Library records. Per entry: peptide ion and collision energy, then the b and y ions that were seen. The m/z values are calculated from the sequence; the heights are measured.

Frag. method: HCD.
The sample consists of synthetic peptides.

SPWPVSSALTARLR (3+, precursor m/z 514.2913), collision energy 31
<pre>
175.119 [2.0] y1
185.092 [7.0] b2
371.171 [5.0] b3
444.275 [1.0] y8++
487.791 [8.0] y9++
537.325 [7.0] y10++
585.851 [100.0] y11++
678.891 [18.0] y12++
974.574 [1.0] y9
</pre>

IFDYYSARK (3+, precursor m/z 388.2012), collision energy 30
<pre>
147.113 [2.0] y1
231.145 [2.0] y4++
261.160 [5.0] b2
303.214 [3.0] y2
312.677 [8.0] y5++
374.251 [12.0] y3
376.187 [9.0] b3
394.208 [24.0] y6++
451.722 [16.0] y7++
461.283 [95.0] y4
525.256 [14.0] y8++
624.346 [100.0] y5
787.410 [57.0] y6
902.437 [33.0] y7
</pre>

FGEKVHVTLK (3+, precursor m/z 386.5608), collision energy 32
<pre>
147.113 [100.0] y1
205.097 [26.0] b2
260.197 [41.0] y2
299.190 [12.0] y5++
334.140 [4.0] b3
348.724 [4.0] y6++
349.685 [17.0] b6++
361.245 [66.0] y3
399.219 [6.0] b7++
412.771 [36.0] y7++
449.743 [11.0] b8++
460.313 [40.0] y4
462.235 [2.0] b4
477.293 [5.0] y8++
505.803 [69.0] y9++
561.303 [4.0] b5
597.372 [63.0] y5
696.440 [43.0] y6
698.362 [18.0] b6
797.430 [3.0] b7
824.535 [14.0] y7
</pre>

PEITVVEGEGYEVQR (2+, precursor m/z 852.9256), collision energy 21
<pre>
175.119 [10.0] y1
227.103 [28.3] b2
303.178 [13.3] y2
340.187 [35.0] b3
402.246 [10.0] y3
441.234 [21.7] b4
531.289 [15.0] y4
540.303 [51.7] b5
639.371 [45.0] b6
694.352 [11.7] y5
739.878 [1.7] y13++
751.373 [38.3] y6
768.414 [40.0] b7
825.435 [10.0] b8
880.416 [16.7] y7
937.437 [80.0] y8
954.478 [20.0] b9
1011.499 [3.3] b10
1066.480 [80.0] y9
1165.548 [100.0] y10
1174.563 [6.7] b11
1264.617 [20.0] y11
1303.605 [5.0] b12
1365.664 [23.3] y12
1402.674 [5.0] b13
1478.749 [10.0] y13
1530.732 [5.0] b14
</pre>

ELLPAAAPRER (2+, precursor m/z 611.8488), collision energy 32
<pre>
175.119 [12.0] y1
243.134 [40.0] b2
304.162 [1.0] y2
350.198 [2.0] y6++
356.218 [3.0] b3
434.243 [100.0] y8++
490.785 [24.0] y9++
547.327 [10.0] y10++
557.315 [6.0] y4
628.353 [4.0] y5
699.390 [4.0] y6
770.427 [4.0] y7
867.480 [37.0] y8
980.564 [2.0] y9
1048.579 [4.0] b10
</pre>

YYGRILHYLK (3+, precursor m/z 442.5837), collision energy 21
<pre>
147.113 [6.0] y1
260.197 [3.0] y2
280.663 [3.0] y4++
327.134 [6.0] b2
383.716 [2.0] b6++
423.260 [6.0] y3
452.245 [11.0] b7++
500.309 [100.0] y8++
533.777 [9.0] b8++
560.319 [7.0] y4
581.840 [95.0] y9++
590.319 [6.0] b9++
766.425 [2.0] b6
903.484 [1.0] b7
</pre>

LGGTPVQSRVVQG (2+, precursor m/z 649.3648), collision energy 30
<pre>
171.113 [9.0] b2
204.098 [17.0] y2
228.134 [15.0] b3
303.166 [2.0] y3
329.182 [24.0] b4
426.235 [2.0] b5
485.277 [50.0] y9++
498.285 [5.0] b10++
525.303 [2.0] b6
535.801 [6.0] y10++
611.849 [5.0] b12++
645.368 [13.0] y6
773.426 [27.0] y7
872.495 [9.0] y8
969.548 [100.0] y9
995.563 [6.0] b10
1094.632 [13.0] b11
1127.617 [5.0] y11
1184.638 [7.0] y12
</pre>

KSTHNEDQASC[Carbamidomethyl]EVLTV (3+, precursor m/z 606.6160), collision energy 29
<pre>
110.071 [2.0] imm H
118.086 [22.0] y1
216.134 [1.0] b2
219.134 [76.0] y2
332.218 [4.0] y3
349.167 [3.0] b6++
406.680 [4.0] b7++
454.241 [5.0] b4
470.710 [8.0] b8++
506.228 [14.0] b9++
549.744 [11.0] b10++
629.759 [17.0] b11++
694.281 [100.0] b12++
697.326 [2.0] b6
743.815 [73.0] b13++
751.333 [2.0] y13++
800.357 [21.0] b14++
812.353 [6.0] b7
850.881 [4.0] b15++
940.412 [4.0] b8
1011.449 [7.0] b9
1098.481 [5.0] b10
1387.554 [3.0] b12
</pre>

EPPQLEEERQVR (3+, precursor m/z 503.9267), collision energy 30
<pre>
175.119 [3.0] y1
279.677 [1.0] y4++
344.198 [7.0] y5++
408.720 [5.0] y6++
473.241 [14.0] y7++
529.783 [30.0] y8++
593.812 [19.0] y9++
642.339 [100.0] y10++
</pre>

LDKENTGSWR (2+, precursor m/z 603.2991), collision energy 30
<pre>
175.119 [7.0] y1
229.118 [7.0] b2
357.213 [6.0] b3
361.198 [3.0] y2
448.230 [4.0] y3
486.256 [20.0] b4
489.244 [100.0] y8++
505.252 [23.0] y4
546.757 [57.0] y9++
600.299 [4.0] b5
606.299 [24.0] y5
701.346 [3.0] b6
720.342 [68.0] y6
849.385 [80.0] y7
977.480 [14.0] y8
1092.507 [8.0] y9
</pre>